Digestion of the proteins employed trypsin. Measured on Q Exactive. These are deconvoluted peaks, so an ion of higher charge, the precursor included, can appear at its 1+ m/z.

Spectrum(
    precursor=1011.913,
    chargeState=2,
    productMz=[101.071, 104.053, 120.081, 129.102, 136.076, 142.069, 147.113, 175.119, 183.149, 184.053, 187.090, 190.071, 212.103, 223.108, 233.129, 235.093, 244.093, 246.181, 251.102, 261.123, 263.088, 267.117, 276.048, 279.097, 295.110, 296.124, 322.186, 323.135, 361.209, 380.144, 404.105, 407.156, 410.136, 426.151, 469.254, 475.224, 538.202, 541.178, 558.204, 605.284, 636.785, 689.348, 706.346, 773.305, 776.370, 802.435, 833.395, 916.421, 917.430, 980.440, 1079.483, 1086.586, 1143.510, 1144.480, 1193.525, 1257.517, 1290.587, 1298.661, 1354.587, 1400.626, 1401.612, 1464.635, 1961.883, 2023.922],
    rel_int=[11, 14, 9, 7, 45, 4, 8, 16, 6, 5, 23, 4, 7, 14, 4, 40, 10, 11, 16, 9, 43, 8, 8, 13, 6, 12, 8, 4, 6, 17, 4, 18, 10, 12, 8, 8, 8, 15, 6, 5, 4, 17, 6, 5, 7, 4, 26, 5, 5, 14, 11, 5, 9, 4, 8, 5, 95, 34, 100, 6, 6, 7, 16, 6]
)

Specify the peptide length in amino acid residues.
Number of residues: 16.

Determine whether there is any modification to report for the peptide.
Yes, modified as follows: oxidation on M9.

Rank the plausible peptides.
MMYDQPNYM[+15.9949]GSGYFFR [confident, 99%]

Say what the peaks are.
101.071 = imm. Q | 104.053 = imm. M | 120.081 = imm. F | 136.076 = imm. Y | 175.119 = y1 | 212.103 = int PN | 235.093 = a2 | 244.093 = int DQ | 251.102 = int YD-CO | 263.088 = b2 | 267.117 = int MY-CO | 279.097 = int YD | 295.110 = int MY | 322.186 = y2 | 407.156 = int YDQ | 410.136 = int MYD | 426.151 = b3 | 469.254 = y3 | 541.178 = b4 | 689.348 = y5 | 776.370 = y6 | 833.395 = y7 | 980.440 = y8 | 1290.587 = y11-CH4SO | 1354.587 = y11 | 1464.635 = y12-H2O

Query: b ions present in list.
b2, b3 and b4.

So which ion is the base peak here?
Identity of m/z 1354.587: y11 - the last 11 residues (PNYMGSGYFFR), charge 1+.

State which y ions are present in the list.
y1, y2, y3, y5, y6, y7, y8 and y11.

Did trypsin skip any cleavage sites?
Missed sites: 0.